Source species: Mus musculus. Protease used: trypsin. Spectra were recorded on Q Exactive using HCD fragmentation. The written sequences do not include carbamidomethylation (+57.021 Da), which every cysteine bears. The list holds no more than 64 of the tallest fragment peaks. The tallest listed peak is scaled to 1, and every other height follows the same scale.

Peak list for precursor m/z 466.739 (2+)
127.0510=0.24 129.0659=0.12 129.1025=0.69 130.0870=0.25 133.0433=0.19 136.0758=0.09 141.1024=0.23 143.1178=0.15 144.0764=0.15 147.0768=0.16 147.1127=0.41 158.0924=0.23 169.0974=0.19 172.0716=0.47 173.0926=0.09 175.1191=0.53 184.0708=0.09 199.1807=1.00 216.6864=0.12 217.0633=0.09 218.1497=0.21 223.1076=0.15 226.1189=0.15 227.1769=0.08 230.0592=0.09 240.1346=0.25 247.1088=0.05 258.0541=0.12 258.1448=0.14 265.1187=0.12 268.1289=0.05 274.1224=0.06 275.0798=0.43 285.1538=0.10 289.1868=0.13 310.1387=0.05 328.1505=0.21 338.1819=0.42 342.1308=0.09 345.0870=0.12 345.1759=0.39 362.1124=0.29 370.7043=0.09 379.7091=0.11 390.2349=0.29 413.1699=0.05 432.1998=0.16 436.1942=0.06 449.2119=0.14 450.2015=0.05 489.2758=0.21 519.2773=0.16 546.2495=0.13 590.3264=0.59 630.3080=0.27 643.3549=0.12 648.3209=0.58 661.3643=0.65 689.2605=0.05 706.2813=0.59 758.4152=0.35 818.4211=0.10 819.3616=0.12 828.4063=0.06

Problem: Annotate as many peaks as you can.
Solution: 147.1127 = y_1 +K | 218.1497 = y_2 +A | 289.1868 = y_3 +A | 390.2349 = y_4 +T | 519.2773 = y_5 +E | 648.3209 = y_6 +E | 818.4211 = y_8 +GI | 172.0716 = b_2 +NG | 285.1538 = b_3 +I | 129.1025 = y_1-H2O | 130.0870 = y_1-NH3 | 630.3080 = y_6-H2O | 268.1289 = b_3-NH3 | 144.0764 = a_2

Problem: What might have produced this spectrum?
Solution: NGIEETAAK, 99%